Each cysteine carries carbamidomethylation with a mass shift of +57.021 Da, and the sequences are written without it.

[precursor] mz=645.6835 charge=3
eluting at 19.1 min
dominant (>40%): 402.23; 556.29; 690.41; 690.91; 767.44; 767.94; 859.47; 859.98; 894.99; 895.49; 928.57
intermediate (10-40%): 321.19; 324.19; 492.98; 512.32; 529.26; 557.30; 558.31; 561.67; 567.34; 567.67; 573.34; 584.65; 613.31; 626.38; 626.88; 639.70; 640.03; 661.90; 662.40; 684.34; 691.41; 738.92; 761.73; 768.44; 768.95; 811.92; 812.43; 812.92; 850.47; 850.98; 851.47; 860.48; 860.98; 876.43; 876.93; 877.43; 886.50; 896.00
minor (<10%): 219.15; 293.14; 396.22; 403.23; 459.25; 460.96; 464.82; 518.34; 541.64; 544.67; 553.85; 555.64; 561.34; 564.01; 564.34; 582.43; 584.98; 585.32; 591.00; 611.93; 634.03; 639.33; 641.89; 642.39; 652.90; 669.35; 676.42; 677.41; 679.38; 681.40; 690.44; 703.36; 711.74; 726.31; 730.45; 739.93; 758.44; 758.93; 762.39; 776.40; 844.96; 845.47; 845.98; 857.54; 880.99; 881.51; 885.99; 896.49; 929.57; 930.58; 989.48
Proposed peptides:
1. VVRKVQFAPPEAGPGPSAQ, probability 99%
PTMs: none; Formula: C87H139N25O25; Error: -4.5 ppm; From protein: Arrestin-C (ARR3, P36575); Protein positions: 164-182; Observed mass: 1934.029 Da
Fragment ions:
mz,ion
402.23,y4
403.23,y4 isotope
459.25,y5
464.82,b8++
556.29,y6
557.30,y6 isotope
564.34,b5-H2O
582.43,b5
613.31,y7
626.38,b11++
640.03,precursor-H2O+++
661.90,b12++
684.34,y8
690.41,b13++
738.92,b14++
767.44,b15++
857.54,b7
859.47,b17++
894.99,b18++
928.57,b8
929.57,b8 isotope

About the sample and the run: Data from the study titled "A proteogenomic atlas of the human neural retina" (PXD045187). Sample organism: Homo sapiens. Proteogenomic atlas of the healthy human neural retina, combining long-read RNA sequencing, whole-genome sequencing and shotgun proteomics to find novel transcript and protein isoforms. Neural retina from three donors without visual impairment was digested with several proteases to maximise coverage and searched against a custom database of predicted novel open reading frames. Proteins were cut into peptides with chymotrypsin. Which instrument? timsTOF Pro 2. The fragment scans are low resolution (about ±0.5 m/z).